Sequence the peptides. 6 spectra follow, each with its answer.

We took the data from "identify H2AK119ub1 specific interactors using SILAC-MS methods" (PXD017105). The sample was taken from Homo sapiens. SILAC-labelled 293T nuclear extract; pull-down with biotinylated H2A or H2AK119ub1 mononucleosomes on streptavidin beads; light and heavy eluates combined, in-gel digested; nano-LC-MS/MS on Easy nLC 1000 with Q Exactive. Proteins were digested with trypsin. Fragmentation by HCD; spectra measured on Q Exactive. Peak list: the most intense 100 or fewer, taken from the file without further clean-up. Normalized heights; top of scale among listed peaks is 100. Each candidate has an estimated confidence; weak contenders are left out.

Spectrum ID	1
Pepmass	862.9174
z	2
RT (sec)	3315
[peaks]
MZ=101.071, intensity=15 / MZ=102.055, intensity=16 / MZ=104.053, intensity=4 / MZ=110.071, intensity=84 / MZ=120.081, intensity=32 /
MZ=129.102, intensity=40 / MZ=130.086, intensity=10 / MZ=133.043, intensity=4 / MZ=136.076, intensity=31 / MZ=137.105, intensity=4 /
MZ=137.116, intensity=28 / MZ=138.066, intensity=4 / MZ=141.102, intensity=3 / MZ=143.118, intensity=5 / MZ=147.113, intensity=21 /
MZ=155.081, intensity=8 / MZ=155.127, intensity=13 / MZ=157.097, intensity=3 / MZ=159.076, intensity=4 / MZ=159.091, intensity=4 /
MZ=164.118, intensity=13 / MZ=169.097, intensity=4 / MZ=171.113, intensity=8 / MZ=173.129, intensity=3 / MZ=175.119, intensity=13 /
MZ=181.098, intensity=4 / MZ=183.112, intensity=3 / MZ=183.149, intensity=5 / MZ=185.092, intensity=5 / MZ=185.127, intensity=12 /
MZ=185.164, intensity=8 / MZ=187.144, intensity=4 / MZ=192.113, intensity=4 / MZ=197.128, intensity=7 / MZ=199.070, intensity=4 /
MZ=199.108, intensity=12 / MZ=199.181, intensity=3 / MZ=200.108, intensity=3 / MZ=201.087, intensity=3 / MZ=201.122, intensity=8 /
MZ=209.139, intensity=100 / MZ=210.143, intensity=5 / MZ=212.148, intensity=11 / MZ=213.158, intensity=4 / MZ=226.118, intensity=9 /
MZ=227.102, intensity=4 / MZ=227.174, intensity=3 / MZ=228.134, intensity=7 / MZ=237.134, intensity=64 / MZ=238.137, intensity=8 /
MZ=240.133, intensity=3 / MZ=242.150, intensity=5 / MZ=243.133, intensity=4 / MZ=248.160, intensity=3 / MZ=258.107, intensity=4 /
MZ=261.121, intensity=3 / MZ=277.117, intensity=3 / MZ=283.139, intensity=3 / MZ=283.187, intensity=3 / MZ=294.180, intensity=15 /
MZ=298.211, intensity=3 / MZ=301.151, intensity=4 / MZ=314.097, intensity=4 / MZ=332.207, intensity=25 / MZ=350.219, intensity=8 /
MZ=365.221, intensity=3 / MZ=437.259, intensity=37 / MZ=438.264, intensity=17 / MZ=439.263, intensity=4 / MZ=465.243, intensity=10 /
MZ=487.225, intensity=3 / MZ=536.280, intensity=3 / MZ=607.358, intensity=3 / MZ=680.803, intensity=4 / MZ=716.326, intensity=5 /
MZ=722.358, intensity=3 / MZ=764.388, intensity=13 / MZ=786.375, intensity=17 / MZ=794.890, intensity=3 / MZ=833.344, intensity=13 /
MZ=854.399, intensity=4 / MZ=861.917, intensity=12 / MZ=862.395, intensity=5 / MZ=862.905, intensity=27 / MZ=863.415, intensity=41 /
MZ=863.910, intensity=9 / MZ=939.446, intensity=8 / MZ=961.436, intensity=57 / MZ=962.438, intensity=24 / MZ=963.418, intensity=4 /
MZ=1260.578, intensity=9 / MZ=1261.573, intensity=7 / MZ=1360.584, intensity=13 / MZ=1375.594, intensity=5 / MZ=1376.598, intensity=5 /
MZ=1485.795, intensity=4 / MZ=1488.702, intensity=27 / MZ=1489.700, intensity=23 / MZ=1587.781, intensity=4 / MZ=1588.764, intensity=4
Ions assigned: y1 = 147.113; y2 = 294.180; y3 = 365.221; y8 = 961.436; y11 = 1260.578; y12 = 1375.594; y13 = 1488.702; y14 = 1587.781; b2 = 237.134; b3 = 350.219; b4 = 465.243; b5 = 536.280; b7 = 764.388; b12 = 1360.584; b12++ = 680.803; b13++ = 716.326; y1-H2O = 129.102; y1-NH3 = 130.086; b3-H2O = 332.207; a2 = 209.139; precursor-NH3++ = 854.399; int(AL) = 185.127; int(VL-CO) = 185.164; int(VL) = 213.158; int(PNA) = 283.139; H immonium = 110.071; F immonium = 120.081; Y immonium = 136.076; a2 isotope = 210.143; b2 isotope = 238.137; y8 isotope = 962.438; y11 isotope = 1261.573; y12 isotope = 1376.598; y13 isotope = 1489.700
Proposed peptides:
1. HVLDALDPNAYEAFK with a sodium ion in place of a proton (+21.982 Da); the site is not settled [90%]

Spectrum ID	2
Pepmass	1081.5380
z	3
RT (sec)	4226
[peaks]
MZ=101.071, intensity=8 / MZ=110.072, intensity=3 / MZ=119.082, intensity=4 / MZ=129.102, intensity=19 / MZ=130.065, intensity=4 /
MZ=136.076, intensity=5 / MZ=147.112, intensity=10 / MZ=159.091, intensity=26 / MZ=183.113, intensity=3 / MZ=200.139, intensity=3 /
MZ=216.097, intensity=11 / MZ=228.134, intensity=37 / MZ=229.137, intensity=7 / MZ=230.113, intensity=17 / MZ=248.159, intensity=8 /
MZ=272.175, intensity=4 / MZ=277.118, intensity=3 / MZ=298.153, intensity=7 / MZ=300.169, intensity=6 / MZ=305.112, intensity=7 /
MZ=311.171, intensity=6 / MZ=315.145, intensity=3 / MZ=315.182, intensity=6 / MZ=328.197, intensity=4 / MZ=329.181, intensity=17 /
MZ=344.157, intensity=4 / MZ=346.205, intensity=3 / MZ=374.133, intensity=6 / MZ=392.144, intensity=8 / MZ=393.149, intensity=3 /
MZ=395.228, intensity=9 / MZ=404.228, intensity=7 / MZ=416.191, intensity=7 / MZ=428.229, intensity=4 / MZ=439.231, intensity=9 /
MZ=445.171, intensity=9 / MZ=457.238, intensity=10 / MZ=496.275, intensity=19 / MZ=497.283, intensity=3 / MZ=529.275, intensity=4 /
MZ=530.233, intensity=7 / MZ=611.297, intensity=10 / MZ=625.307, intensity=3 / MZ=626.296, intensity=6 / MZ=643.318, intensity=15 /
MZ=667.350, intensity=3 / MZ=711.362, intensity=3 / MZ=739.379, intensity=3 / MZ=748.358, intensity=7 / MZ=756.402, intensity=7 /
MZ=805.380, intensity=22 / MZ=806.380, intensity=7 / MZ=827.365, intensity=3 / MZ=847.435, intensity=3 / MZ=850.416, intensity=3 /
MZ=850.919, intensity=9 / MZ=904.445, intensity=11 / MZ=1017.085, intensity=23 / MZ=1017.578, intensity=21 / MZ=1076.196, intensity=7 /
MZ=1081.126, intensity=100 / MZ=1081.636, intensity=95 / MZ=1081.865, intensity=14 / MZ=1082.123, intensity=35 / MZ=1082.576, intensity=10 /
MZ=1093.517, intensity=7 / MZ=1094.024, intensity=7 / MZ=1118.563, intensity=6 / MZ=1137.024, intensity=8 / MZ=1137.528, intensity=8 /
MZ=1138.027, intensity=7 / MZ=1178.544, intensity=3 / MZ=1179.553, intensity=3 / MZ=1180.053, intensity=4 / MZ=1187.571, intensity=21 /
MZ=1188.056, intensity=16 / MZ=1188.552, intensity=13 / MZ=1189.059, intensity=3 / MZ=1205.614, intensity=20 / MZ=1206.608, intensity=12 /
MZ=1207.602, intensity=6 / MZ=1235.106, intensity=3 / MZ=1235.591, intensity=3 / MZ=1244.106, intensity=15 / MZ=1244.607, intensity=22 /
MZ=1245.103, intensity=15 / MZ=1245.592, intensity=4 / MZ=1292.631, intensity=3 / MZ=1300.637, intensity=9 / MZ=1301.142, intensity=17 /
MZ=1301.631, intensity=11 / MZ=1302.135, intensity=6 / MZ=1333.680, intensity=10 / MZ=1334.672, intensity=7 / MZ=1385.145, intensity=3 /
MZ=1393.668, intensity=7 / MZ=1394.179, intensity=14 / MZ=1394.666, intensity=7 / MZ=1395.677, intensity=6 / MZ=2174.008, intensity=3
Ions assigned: y1 = 147.112; y2 = 248.159; y3 = 395.228; y4 = 496.275; y5 = 611.297; y6 = 748.358; y7 = 805.380; y8 = 904.445; y11 = 1205.614; y12++ = 667.350; y20++ = 1093.517; y22++ = 1187.571; y23++ = 1244.106; y24++ = 1300.637; b2 = 228.134; b3 = 329.181; b4 = 457.238; b5 = 643.318; b6 = 756.402; y1-H2O = 129.102; y22-H2O++ = 1178.544; y23-H2O++ = 1235.106; y23-NH3++ = 1235.591; b3-H2O = 311.171; b4-H2O = 439.231; b5-H2O = 625.307; b5-NH3 = 626.296; b6-NH3 = 739.379; a2 = 200.139; int(NT) = 216.097; int(TQ) = 230.113; int(WL-CO) = 272.175; int(WL) = 300.169; int(QW) = 315.145; int(WK) = 315.182; int(NTQ) = 344.157; int(TQW) = 416.191; int(QWL) = 428.229; int(TQWL) = 529.275; int(NTQW) = 530.233; Q immonium = 101.071; H immonium = 110.072; W immonium = 159.091; b2 isotope = 229.137; y4 isotope = 497.283; y7 isotope = 806.380; y20++ isotope = 1094.024; y11 isotope = 1206.608; y11 2nd isotope = 1207.602; y23++ isotope = 1244.607; y23++ 2nd isotope = 1245.103; y24++ isotope = 1301.142
Proposed peptides:
1. INTQWLLTSGTTEANAWKSTLVGHDTFTK with a sodium ion in place of a proton (+21.982 Da); the site is not settled [90%]

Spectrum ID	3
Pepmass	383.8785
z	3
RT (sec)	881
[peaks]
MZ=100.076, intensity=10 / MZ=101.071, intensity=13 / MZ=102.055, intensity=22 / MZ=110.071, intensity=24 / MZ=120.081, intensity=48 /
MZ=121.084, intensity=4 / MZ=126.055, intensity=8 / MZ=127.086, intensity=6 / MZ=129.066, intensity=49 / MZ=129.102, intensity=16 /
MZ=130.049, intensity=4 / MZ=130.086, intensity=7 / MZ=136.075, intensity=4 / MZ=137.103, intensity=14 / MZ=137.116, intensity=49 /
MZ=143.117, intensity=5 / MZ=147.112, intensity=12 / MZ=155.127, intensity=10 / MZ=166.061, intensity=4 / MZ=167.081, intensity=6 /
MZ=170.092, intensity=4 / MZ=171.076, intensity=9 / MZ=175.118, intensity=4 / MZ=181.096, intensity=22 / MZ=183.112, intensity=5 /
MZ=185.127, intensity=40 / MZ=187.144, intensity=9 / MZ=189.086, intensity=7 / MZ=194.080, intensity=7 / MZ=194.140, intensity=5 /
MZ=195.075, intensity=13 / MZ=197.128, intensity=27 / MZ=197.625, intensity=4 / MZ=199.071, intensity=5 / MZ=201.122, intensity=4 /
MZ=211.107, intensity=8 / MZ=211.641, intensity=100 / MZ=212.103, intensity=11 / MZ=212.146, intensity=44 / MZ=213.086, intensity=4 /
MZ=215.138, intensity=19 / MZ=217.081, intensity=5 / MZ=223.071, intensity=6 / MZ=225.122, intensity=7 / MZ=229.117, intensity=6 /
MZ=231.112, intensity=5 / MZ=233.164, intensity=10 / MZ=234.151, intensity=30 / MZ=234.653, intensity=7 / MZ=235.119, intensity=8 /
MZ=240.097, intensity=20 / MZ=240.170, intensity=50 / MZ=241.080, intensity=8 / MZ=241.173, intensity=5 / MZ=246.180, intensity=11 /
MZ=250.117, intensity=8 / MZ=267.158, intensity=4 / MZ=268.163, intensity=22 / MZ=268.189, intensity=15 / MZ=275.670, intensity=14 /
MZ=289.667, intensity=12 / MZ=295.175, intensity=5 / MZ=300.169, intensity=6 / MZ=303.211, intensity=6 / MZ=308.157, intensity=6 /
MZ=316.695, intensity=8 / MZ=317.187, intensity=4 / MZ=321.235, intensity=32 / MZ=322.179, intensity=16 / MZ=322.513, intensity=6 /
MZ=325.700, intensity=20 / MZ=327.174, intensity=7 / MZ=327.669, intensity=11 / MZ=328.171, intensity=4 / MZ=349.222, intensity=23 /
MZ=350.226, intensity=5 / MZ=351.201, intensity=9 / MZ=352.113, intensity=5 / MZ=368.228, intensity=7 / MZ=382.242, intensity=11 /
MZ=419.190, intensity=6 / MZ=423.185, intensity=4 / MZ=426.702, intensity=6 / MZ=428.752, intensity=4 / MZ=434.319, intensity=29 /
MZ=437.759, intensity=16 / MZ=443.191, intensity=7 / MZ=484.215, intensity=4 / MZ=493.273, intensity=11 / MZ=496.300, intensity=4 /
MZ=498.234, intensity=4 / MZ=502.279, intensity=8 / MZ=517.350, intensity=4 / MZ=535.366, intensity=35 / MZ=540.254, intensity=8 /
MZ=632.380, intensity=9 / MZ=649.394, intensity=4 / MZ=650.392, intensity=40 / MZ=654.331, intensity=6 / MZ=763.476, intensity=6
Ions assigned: y1 = 185.127; y2 = 321.235; y3 = 434.319; y4 = 535.366; y4++ = 268.189; y5 = 650.392; y5++ = 325.700; y6 = 763.476; y6++ = 382.242; y5-H2O = 632.380; y5-H2O++ = 316.695; y5-NH3++ = 317.187; y7-H2O++ = 437.759; y8-NH3++ = 502.279; b2-H2O = 240.097; b2-NH3 = 241.080; a1 = 102.055; Q immonium = 101.071
Proposed peptides:
1. EQELDTLK(+8)R(+10) [99%]
Modifications: a heavy SILAC label on K8 and a heavy SILAC label on R9
Calculated mass: 1148.6156 Da
Order taken from the database: E1-E3

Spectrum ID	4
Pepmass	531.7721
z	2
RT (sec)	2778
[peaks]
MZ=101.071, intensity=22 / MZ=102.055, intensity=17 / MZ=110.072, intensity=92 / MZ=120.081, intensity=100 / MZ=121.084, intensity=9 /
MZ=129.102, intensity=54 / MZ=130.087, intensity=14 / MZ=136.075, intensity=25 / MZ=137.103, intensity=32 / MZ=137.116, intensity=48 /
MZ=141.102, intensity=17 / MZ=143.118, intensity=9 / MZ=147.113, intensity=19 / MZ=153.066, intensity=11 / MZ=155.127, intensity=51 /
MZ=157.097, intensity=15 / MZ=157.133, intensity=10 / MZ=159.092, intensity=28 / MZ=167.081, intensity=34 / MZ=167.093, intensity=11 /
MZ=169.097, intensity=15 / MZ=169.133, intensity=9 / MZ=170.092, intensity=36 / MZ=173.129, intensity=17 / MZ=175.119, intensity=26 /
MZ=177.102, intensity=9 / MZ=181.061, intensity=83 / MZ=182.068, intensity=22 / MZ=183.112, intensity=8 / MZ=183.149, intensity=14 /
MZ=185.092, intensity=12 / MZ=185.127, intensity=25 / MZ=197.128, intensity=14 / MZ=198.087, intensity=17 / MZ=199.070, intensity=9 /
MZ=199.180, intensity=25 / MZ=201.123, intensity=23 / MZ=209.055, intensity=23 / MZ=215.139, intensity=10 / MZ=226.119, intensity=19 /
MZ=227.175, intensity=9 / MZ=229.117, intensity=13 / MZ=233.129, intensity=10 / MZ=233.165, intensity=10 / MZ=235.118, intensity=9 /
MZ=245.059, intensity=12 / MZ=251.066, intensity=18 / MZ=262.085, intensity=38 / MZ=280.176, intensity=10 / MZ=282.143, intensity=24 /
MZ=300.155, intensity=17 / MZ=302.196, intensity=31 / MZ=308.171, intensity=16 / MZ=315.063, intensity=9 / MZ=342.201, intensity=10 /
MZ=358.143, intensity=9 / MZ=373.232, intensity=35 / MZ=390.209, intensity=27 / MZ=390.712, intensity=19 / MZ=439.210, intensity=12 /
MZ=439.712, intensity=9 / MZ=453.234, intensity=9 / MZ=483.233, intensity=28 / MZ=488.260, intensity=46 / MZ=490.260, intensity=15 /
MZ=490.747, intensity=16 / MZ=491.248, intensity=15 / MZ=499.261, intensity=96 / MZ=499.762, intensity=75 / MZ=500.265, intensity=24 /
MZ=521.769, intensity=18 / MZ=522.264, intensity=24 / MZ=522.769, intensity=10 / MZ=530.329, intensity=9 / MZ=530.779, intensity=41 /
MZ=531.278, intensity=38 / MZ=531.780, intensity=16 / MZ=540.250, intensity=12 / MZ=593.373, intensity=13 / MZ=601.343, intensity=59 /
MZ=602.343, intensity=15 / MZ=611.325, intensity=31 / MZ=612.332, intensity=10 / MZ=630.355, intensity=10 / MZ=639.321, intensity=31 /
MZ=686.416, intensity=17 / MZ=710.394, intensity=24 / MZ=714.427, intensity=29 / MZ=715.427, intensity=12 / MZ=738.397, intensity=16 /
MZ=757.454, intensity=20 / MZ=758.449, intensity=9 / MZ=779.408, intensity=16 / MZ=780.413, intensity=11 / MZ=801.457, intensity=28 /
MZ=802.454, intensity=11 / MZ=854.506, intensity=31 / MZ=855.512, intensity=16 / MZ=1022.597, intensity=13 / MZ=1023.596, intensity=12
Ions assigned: y1 = 155.127; y2 = 302.196; y3 = 373.232; y4 = 488.260; y5 = 601.343; y6 = 714.427; y7 = 801.457; b2 = 262.085; y1-H2O = 137.116; b2-CH4SO = 198.087; b2-NH3 = 245.059; int(IDA) = 300.155; int(IID) = 342.201; F immonium = 120.081; F immonium isotope = 121.084; y5 isotope = 602.343; y6 isotope = 715.427; y7 isotope = 802.454
Proposed peptides:
1. NM(ox)SIIDAFK(+8) [99%]
Modifications: oxidation on M2 and a heavy SILAC label on K9
Calculated mass: 1061.5307 Da
Order taken from the database: N1-M2

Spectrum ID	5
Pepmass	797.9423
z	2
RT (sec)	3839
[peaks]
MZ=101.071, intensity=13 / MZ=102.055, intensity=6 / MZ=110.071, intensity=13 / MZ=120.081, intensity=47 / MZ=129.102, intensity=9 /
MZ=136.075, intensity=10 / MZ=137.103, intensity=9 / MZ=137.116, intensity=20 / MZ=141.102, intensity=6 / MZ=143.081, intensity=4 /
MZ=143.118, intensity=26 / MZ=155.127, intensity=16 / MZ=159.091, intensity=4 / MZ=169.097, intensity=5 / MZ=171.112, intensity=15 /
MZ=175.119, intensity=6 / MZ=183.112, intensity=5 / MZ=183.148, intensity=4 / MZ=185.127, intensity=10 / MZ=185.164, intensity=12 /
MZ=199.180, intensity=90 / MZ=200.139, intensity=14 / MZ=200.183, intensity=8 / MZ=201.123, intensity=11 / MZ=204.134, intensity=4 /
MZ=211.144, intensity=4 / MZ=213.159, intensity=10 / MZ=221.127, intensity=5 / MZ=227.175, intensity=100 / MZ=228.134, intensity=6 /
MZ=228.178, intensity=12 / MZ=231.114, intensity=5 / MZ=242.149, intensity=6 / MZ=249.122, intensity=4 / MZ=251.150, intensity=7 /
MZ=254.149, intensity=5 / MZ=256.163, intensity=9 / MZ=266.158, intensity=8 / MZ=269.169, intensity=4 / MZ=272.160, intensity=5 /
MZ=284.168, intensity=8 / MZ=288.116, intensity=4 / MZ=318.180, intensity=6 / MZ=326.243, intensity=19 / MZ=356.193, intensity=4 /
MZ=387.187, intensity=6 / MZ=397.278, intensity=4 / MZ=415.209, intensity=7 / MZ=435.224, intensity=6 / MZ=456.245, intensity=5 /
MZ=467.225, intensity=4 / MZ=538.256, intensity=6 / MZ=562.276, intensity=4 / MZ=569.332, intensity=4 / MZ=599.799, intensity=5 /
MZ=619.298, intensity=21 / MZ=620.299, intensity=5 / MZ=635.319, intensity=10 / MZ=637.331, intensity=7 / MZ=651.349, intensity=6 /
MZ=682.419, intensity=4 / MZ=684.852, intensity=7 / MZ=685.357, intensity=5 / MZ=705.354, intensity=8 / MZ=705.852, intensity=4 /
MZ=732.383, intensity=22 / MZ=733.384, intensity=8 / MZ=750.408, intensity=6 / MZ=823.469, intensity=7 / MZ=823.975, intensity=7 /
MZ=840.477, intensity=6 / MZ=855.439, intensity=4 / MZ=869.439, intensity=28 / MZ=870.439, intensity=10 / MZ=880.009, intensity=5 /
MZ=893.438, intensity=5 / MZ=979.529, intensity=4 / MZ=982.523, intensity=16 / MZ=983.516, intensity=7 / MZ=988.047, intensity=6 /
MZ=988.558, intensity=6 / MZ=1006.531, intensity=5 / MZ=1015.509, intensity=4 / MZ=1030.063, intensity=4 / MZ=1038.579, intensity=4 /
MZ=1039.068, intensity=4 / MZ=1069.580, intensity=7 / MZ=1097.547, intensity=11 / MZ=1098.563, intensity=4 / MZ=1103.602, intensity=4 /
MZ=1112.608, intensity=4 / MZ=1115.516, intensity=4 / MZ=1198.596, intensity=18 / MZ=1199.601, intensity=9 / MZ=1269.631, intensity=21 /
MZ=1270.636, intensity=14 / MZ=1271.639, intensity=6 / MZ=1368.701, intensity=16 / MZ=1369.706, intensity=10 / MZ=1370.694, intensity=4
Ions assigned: y1 = 155.127; y2 = 284.168; y3 = 415.209; y4 = 562.276; y5 = 619.298; y6 = 732.383; y7 = 869.439; y7++ = 435.224; y8 = 982.523; y9 = 1097.547; y10 = 1198.596; y10++ = 599.799; y11 = 1269.631; y11++ = 635.319; y12 = 1368.701; y12++ = 684.852; b2 = 227.175; b3 = 326.243; b4 = 397.278; y1-H2O = 137.116; y2-H2O = 266.158; a2 = 199.180; int(VA-CO) = 143.118; int(VA) = 171.112; int(LV-CO) = 185.164; int(LV) = 213.159; int(IH) = 251.150; int(VAT-H2O) = 254.149; int(VAT) = 272.160; int(ATD) = 288.116; int(LGF) = 318.180; int(VATD) = 387.187; int(TDIH) = 467.225; E immonium = 102.055; H immonium = 110.071; F immonium = 120.081; a2 isotope = 200.183; b2 isotope = 228.178; y5 isotope = 620.299; y12++ isotope = 685.357; y6 isotope = 733.384; y7 isotope = 870.439; y10 isotope = 1199.601; y11 isotope = 1270.636; y11 2nd isotope = 1271.639; y12 isotope = 1369.706
Proposed peptides:
1. ILVATDIHLGFMEK(+8) [99%]
Modifications: a heavy SILAC label on K14
Calculated mass: 1593.8680 Da
Order taken from the database: none

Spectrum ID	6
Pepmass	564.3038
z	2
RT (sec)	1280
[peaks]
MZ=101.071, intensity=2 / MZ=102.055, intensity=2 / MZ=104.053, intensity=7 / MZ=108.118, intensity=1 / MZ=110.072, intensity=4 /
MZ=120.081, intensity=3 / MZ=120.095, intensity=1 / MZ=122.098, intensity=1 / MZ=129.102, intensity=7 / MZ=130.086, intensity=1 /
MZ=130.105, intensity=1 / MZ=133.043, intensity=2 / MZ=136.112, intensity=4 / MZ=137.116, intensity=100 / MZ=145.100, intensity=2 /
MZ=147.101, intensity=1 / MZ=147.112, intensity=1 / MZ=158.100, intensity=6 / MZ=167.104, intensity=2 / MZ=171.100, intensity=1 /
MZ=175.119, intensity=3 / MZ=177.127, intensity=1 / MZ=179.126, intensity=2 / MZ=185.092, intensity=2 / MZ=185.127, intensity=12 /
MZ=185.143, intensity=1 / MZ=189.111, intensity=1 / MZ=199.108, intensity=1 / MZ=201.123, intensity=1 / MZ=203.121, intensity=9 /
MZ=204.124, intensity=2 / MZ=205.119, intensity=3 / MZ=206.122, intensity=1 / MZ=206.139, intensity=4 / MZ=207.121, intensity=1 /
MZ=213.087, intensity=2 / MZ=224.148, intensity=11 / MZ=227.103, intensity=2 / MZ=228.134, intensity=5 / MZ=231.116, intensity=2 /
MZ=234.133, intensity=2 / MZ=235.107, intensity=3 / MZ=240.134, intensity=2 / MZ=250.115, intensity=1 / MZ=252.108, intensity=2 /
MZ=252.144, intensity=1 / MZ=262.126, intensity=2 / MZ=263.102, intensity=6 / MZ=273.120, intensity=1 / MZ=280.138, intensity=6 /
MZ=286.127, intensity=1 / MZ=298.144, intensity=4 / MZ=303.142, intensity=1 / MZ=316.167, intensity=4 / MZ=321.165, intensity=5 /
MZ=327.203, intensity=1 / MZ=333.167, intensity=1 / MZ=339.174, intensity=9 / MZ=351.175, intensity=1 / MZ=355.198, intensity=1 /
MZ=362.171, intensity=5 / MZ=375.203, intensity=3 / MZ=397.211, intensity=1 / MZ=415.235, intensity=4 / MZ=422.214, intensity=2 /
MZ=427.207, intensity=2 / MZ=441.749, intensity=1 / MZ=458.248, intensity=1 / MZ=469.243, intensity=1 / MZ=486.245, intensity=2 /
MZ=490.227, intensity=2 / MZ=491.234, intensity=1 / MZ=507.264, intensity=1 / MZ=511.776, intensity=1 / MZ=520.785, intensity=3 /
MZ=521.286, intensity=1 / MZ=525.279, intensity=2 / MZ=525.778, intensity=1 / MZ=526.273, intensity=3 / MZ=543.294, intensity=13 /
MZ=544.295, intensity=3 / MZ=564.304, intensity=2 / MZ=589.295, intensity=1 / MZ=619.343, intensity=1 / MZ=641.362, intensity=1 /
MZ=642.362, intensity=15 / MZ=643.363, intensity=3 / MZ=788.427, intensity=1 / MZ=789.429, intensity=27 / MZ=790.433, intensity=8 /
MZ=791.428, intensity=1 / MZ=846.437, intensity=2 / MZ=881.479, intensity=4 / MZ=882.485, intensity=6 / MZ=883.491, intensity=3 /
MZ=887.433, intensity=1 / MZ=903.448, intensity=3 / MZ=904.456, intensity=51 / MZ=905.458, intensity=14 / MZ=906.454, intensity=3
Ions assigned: y1 = 185.127; y2 = 316.167; y3 = 415.235; y4 = 543.294; y5 = 642.362; y6 = 789.429; y7 = 904.456; y8++ = 520.785; b2 = 224.148; b3 = 339.174; b4 = 486.245; y4-H2O = 525.279; y7-NH3 = 887.433; y8-H2O++ = 511.776; b2-H2O = 206.139; b2-NH3 = 207.121; b3-H2O = 321.165; a4 = 458.248; precursor++ = 564.304; int(VM-CO) = 203.121; int(VQ) = 228.134; int(VM) = 231.116; int(DF-CO) = 235.107; int(K(+8)D) = 252.144; int(DF) = 263.102; int(VQV) = 327.203; int(DFV) = 362.171; int(FVQ) = 375.203; int(DFVQ) = 490.227; Q immonium = 101.071; M immonium = 104.053; F immonium = 120.081; int(VM-CO) isotope = 204.124; int(DFVQ) isotope = 491.234; y8++ isotope = 521.286; y4 isotope = 544.295; y5 isotope = 643.363; y6 isotope = 790.433; y7 isotope = 905.458; y7 2nd isotope = 906.454
Proposed peptides:
1. SK(+8)DFVQVMR(+10) [99%]
Modifications: a heavy SILAC label on K2 and a heavy SILAC label on R9
Calculated mass: 1126.5924 Da
Order taken from the database: none